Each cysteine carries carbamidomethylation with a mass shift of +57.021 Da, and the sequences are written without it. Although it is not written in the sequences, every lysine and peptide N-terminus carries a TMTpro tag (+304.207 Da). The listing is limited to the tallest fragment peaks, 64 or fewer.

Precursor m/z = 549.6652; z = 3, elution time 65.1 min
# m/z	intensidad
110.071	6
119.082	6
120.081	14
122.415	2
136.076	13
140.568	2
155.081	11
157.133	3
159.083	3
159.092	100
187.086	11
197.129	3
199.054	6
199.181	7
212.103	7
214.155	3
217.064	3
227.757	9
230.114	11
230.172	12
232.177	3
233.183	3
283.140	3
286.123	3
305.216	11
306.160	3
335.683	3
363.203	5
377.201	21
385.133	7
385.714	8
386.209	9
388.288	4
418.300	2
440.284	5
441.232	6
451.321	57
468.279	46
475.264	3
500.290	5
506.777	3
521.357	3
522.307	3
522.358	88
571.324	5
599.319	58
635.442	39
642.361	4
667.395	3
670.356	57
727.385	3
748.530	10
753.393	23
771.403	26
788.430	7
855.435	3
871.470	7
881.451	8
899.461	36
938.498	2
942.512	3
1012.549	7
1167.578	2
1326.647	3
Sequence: YMATQLLAK (0.99)
Mods: only the fixed ones | Formula: C63[13C]14H129N13[15N]4O19S | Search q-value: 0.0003 | Source protein: [F-actin]-monooxygenase MICAL3 (MICAL3, Q7RTP6) | Protein positions: 724-732 | Order not shown by the fragments: none
Fragment annotation:
  522.358 y2
  599.319 b2
  451.321 y1
  670.356 b3
  468.279 b1
  635.442 y3
  899.461 b5
  771.403 b4
  753.393 b4-18
  136.076 imm Y
  230.114 internal TQ
  305.216 whole tag
  748.530 y4
  881.451 b5-18
  871.470 a5
  1012.549 b6
  212.103 internal TQ-18
  571.324 a2
  440.284 a1
  642.361 a3

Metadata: The sample was obtained from Homo sapiens. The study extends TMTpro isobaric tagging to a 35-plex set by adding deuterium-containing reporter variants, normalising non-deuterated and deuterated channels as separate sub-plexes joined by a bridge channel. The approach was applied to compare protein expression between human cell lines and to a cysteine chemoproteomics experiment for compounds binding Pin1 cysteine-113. Experimental condition: material: cells. Protease for the digest: trypsin. Fragmentation = HCD.